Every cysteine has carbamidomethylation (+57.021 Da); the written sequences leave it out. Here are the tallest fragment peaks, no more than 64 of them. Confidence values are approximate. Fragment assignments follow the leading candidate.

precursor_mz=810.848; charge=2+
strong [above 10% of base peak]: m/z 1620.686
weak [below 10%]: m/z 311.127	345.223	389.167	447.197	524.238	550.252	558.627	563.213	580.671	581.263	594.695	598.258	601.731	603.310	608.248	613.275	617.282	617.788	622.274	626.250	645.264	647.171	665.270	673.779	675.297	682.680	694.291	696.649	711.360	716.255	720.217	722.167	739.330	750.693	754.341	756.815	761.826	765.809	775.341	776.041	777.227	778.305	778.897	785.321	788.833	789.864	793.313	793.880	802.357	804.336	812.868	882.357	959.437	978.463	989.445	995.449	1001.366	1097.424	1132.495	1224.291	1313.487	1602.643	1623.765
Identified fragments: 524.24 [y4]; 882.36 [y8]; 995.45 [y9 +L]; 1132.50 [y10 +H]; 617.28 [y11^2 +T]; 626.25 [b6]; 739.33 [b7 +L]; 694.29 [y13-H2O^2]; 608.25 [b6-H2O]; 598.26 [a6]; 1620.69 [parent]
Plausible peptides: {"TNGDTHLGGEDFDSR": "moderate, 75%"}
Precursor neutral mass: 1619.681 Da

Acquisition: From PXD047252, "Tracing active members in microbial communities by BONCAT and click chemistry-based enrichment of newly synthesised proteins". Species listed for the study: Saccharomyces cerevisiae and Escherichia coli str. K-12 substr. W3110. Sample conditions: extract: newly synthesised protein eluate (amino acid-blocked streptavidin beads). Enzymatic digestion was performed using trypsin. The spectra were recorded on Bruker Daltonics timsTOF series.